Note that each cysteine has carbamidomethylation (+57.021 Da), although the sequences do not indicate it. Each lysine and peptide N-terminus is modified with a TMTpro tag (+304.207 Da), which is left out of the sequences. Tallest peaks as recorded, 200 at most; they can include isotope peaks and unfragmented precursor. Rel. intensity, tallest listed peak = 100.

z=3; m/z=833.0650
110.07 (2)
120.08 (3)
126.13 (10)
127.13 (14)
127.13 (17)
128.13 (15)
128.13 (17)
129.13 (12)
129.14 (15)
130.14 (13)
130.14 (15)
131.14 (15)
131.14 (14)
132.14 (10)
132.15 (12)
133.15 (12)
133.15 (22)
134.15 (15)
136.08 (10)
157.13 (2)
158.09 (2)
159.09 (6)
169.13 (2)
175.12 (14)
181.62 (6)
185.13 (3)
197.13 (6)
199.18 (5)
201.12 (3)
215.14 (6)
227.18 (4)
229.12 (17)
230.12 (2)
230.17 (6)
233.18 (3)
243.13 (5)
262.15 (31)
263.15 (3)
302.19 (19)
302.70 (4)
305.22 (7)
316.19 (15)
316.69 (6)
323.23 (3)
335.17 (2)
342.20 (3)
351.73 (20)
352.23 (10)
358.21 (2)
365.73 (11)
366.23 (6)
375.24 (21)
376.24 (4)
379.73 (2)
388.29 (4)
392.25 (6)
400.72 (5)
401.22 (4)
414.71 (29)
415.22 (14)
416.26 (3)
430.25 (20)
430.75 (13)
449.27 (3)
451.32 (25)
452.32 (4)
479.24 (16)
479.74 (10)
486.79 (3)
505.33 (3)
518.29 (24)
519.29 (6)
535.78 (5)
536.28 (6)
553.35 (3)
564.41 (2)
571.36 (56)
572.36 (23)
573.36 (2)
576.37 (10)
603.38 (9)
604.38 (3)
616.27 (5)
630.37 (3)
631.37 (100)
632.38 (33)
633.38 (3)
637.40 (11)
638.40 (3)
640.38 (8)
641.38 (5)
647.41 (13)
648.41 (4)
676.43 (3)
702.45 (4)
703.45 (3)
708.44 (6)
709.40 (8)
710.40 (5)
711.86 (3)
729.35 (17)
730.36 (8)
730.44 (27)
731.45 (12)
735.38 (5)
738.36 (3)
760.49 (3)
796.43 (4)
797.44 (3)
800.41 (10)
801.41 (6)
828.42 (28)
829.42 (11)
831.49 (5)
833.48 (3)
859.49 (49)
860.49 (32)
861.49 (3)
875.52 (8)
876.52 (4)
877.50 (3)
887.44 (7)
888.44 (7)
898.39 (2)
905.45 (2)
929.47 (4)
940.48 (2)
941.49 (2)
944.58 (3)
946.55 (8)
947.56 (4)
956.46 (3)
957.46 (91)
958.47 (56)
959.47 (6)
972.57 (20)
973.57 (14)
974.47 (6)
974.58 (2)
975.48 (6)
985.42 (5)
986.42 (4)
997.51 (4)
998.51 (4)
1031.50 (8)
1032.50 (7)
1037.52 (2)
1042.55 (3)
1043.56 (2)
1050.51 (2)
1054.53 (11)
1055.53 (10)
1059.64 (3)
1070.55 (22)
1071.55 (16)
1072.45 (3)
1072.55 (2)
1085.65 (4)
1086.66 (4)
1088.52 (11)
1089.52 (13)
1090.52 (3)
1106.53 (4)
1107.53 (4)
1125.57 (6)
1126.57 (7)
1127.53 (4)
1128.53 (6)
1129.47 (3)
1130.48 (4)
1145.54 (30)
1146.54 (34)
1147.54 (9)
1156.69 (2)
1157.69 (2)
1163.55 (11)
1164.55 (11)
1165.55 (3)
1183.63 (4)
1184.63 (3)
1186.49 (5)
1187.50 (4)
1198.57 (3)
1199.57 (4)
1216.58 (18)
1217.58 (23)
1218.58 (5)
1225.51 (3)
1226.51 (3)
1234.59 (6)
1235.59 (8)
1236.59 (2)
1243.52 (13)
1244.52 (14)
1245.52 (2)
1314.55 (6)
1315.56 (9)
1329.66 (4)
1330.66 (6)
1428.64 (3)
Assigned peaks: y1 +R (175.12) | y2 +S (262.15) | y3 +L (375.24) | y5 +PV (571.36) | y6 +S[+79.9663] (738.36) | y7 +C (898.39) | y8 +S (985.42) | y9 +S (1072.45) | y10 +G (1129.47) | y11 +G (1186.49) | y12 +G (1243.52) | y13 +A (1314.55) | b1 +S (392.25) | b2 +G (449.27) | b3 +S[+79.9663] (616.27) | b4 +I (729.35) | b5 +V (828.42) | b6 +E (957.46) | b7 +L (1070.55) | b8 +L (1183.63) | y1-NH3 (158.09) | y3-NH3 (358.21) | y5-H2O (553.35) | y6-H3PO4 (640.38) | y8-H3PO4 (887.44) | y9-H3PO4 (974.47) | y10-H3PO4 (1031.50) | y11-H3PO4 (1088.52) | y12-H3PO4 (1145.54) | y12-H2O (1225.51) | y13-H3PO4 (1216.58) | y14-H3PO4 (1329.66) | b3-H3PO4 (518.29) | b4-H3PO4 (631.37) | b5-H3PO4 (730.44) | b6-H3PO4 (859.49) | b7-H3PO4 (972.57) | b8-H3PO4 (1085.65) | b9-H3PO4 (1156.69) | a6 (929.47) | a7 (1042.55) | int(LA-CO) (157.13) | int(PV-CO) (169.13) | int(LA) (185.13) | int(PV) (197.13) | int(LL-CO) (199.18) | int(LS) (201.12) | int(EL-CO) (215.14) | int(LL) (227.18) | int(VE) (229.12) | int(EL) (243.13) | int(IVE) (342.20) | whole tag (305.22) | reporter ion (126.13) | reporter ion (127.13) | reporter ion (127.13) | reporter ion (128.13) | reporter ion (128.13) | reporter ion (129.13) | reporter ion (129.14) | reporter ion (130.14) | reporter ion (130.14) | reporter ion (131.14) | reporter ion (131.14) | reporter ion (132.14) | reporter ion (132.15) | reporter ion (133.15) | reporter ion (133.15) | reporter ion (134.15) | int(VE) isotope (230.12) | y2 isotope (263.15) | y3 isotope (376.24) | b3-H3PO4 isotope (519.29) | y5 isotope (572.36) | y5 2nd isotope (573.36) | b4-H3PO4 isotope (632.38) | b4-H3PO4 2nd isotope (633.38) | y6-H3PO4 isotope (641.38) | b4 isotope (730.36) | b5-H3PO4 isotope (731.45) | b5 isotope (829.42) | b6-H3PO4 isotope (860.49) | b6-H3PO4 2nd isotope (861.49) | y8-H3PO4 isotope (888.44) | b6 isotope (958.47) | b6 2nd isotope (959.47) | b7-H3PO4 isotope (973.57) | b7-H3PO4 2nd isotope (974.58) | y9-H3PO4 isotope (975.48) | y8 isotope (986.42) | y10-H3PO4 isotope (1032.50) | a7 isotope (1043.56) | b7 isotope (1071.55) | b7 2nd isotope (1072.55) | b8-H3PO4 isotope (1086.66) | y11-H3PO4 isotope (1089.52) | y11-H3PO4 2nd isotope (1090.52) | y10 isotope (1130.48) | y12-H3PO4 isotope (1146.54) | y12-H3PO4 2nd isotope (1147.54) | b9-H3PO4 isotope (1157.69) | b8 isotope (1184.63) | y11 isotope (1187.50) | y13-H3PO4 isotope (1217.58) | y13-H3PO4 2nd isotope (1218.58) | y12-H2O isotope (1226.51) | y12 isotope (1244.52) | y12 2nd isotope (1245.52) | y13 isotope (1315.56) | y14-H3PO4 isotope (1330.66)
Possible identities:
#1 SGS[+79.9663]IVELLAGGGSSCS[+79.9663]PVLSR - almost certain
PTMs: phosphorylation on S3 and phosphorylation on S16
Elemental formula: C92[13C]7H172N26[15N]2O40P2S
Mass error: +3.0 ppm
Matched intensity: 70%
Bond coverage: 19 of 20
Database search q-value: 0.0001
Precursor neutral mass: 2496.173 Da
Order not fixed by the main ion series: P17-V18

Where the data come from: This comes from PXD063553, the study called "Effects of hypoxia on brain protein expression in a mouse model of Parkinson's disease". Sample from Mus musculus. Experimental condition: strain: C57BL/6J; material: substantia nigra; extract: phosphopeptide enrichment (Fe-NTA); method: TMTpro multiplex, Orbitrap LC-MS/MS; mixed conditions: alpha-synuclein monomer or preformed fibril injection, normoxia (21% oxygen) or hypoxia (11% oxygen). Digestion protease: trypsin. Fragmentation used: HCD.